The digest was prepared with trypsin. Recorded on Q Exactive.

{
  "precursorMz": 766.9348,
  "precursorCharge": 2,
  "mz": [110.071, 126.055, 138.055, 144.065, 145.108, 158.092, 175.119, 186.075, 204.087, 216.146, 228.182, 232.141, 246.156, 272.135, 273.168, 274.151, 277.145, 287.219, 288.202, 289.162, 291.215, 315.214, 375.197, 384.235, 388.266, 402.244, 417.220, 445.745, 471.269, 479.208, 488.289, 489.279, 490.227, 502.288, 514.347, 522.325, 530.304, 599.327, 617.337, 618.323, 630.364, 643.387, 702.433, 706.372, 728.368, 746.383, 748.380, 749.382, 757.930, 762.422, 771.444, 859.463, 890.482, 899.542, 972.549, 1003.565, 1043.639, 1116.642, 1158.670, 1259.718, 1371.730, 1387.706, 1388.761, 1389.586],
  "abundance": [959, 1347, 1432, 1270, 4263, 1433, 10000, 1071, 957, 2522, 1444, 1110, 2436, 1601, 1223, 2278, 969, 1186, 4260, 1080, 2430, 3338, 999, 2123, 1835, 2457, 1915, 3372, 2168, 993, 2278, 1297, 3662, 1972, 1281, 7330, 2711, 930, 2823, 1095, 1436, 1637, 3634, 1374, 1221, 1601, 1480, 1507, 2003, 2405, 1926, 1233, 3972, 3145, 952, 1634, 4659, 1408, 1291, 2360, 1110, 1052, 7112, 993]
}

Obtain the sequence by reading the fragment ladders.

Precursor m/z 766.9348, charge 2+, neutral mass 1531.855 Da.

From a start of water plus a proton (19.018), the y ions read from the C-terminal end:
y1 175.119: +156.101 = R
y2 289.162: +114.043 = N
y3 417.220: +128.058 = Q
y4 530.304: +113.084 = L/I
y5 643.387: +113.083 = L/I
y6 771.444: +128.057 = Q
y7 1043.639: +272.195 = K(+144.10)
y8 1158.670: +115.031 = D
y9 1259.718: +101.048 = T
From: last y ion; to: whole peptide (MH+); difference: 273.14 = E with the terminal +144.10

b series, read from the N-terminus, beginning at a proton (1.007):
b1 274.151: +273.144 = E with the terminal +144.10
b2 375.197: +101.046 = T
b3 490.227: +115.030 = D
b4 762.422: +272.195 = K(+144.10)
b5 890.482: +128.060 = Q
b6 1003.565: +113.083 = L/I
b7 1116.642: +113.077 = L/I
From the last b ion to the whole peptide (MH+, less water): 398.21 = a stretch that the mass alone does not identify

Peptide match (itraq4)-ETDK(itraq4)QILQNR; calc. mass 1531.856 Da. The masses do not tell L from I, so that choice is not read from the ladders.

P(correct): 0.99
Annotated peaks: 175.119 y1+ | 522.325 y7++ | 1043.639 y7+ | 145.108 cleaved tag | 890.482 b5+ | 490.227 b3+ | 445.745 b5++ | 617.337 int TDK(itraq4)Q | 530.304 y4+ | 246.156 a1+ | 762.422 b4+ | 1259.718 y9+ | 274.151 b1+ | 471.269 int TDK(itraq4)-H2O | 757.930 prec-H2O++ | 502.288 b6++ | 771.444 y6+ | 417.220 y3+ | 643.387 y5+ | 1003.565 b6+ | 272.135 y2-NH3+ | 630.364 y9++ | 158.092 y1-NH3+ | 1116.642 b7+ | 489.279 int TDK(itraq4) | 1158.670 y8+ | 514.347 int K(itraq4)QI | 289.162 y2+ | 375.197 b2+